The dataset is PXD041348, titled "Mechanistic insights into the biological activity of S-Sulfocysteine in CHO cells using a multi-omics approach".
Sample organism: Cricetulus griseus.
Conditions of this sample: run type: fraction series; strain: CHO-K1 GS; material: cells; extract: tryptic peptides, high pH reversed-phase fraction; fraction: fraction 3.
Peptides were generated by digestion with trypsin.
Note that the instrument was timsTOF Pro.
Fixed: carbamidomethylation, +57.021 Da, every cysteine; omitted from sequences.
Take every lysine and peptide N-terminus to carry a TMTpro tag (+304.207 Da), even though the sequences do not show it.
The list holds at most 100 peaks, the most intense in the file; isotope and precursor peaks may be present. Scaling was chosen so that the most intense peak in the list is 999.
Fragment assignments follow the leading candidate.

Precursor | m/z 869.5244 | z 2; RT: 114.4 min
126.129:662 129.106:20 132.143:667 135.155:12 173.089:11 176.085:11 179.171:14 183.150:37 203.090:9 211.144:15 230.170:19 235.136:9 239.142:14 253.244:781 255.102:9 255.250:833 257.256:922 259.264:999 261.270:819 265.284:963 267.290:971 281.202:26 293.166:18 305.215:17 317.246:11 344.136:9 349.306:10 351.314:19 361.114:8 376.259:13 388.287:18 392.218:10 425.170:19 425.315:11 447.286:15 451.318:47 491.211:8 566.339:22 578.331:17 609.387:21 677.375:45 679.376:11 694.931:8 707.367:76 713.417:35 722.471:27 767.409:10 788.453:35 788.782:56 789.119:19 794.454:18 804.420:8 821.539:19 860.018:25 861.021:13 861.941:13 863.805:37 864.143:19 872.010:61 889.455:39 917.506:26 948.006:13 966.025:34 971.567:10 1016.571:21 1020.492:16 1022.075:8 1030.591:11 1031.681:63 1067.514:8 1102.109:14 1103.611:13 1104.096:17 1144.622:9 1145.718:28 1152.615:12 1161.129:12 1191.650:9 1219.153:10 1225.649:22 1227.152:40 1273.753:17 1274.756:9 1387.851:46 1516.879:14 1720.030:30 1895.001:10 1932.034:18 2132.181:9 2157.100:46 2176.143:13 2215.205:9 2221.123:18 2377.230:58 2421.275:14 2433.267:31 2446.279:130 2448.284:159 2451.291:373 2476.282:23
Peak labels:
mz,ion
451.318,y1 +K
609.387,y3 +SA
722.471,y4 +I
821.539,y5 +V
1031.681,y7 +PI
447.286,b2 +AA
578.331,b3 +M
707.367,b4 +E
804.420,b5 +P
917.506,b6 +I
1016.571,b7 +V
1273.753,y9-H2O
679.376,a4
305.215,whole tag
126.129,tag reporter
132.143,tag reporter
135.155,tag reporter
1274.756,y9-H2O iso1
Peptide: AAMEPIVISAK
Confidence: strong, 90%
Intensity explained: 17% | Source protein: Talin 1 (Tln1, A0A8C2QN44) | Position in protein: 1594-1604